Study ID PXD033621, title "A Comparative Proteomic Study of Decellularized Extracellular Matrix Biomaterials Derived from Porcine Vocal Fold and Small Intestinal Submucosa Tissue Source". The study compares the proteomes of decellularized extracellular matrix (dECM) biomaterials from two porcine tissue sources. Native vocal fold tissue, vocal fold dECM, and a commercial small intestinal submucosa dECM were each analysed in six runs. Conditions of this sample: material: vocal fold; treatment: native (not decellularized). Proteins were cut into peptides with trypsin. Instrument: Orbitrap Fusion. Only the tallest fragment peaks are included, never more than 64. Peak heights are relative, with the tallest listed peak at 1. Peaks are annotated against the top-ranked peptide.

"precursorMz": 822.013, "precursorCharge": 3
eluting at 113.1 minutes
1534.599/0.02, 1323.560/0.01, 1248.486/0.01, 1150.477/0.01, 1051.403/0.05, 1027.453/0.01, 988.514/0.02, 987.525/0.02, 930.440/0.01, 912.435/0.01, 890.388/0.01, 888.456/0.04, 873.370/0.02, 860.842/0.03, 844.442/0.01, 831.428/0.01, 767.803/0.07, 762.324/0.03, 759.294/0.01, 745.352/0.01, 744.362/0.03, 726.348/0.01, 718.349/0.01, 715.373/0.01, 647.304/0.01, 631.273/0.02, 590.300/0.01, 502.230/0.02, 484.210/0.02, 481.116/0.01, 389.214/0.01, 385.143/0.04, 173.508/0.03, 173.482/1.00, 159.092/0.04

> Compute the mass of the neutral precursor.
(m/z − 1.00728) × 3 = 2463.017 Da.

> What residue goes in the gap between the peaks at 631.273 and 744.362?
Gap 113.089: leucine or isoleucine (L/I), residue mass 113.084.

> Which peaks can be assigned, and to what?
389.214 (y3), 647.304 (y5), 762.324 (y6), 890.388 (y7), 1051.403 (y8), 1150.477 (y9), 1534.599 (y13), 767.803 (y13++), 860.842 (y14++), 502.230 (b4), 631.273 (b5), 744.362 (b6), 930.440 (b7), 759.294 (y13-NH3++), 726.348 (b6-H2O), 912.435 (b7-H2O), 159.092 (W immonium)

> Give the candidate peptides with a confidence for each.
DTWVELWPDGDVC[+58.0055]QDEENQK 0.99

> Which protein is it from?
Complement C3 (C3, P01025), residues 1623 to 1642; number of other genes with the same peptide: 2.

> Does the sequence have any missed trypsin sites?
Missed cleavages: none.

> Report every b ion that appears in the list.
b4, b5, b6 and b7.